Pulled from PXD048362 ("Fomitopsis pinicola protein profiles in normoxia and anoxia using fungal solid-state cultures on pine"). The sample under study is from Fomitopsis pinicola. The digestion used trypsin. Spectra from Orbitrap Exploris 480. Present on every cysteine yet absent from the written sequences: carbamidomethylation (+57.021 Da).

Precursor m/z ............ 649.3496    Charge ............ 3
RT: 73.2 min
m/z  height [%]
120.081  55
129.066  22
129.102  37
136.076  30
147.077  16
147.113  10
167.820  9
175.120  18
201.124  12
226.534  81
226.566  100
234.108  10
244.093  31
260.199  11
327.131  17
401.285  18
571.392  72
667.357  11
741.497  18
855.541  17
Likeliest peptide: GADLNEKESFNGLGIILR
Reliability: good
Molecular formula: C85H140N24O28; Share of listed intensity explained: 42%; Cleavages seen: 7 of 17; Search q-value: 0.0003; Observed mass: 1945.027 Da
Interpreted peaks: 120.08 imm F; 129.07 b2; 175.12 y1; 244.09 b3; 401.29 y3; 571.39 y5; 741.50 y7; 855.54 y8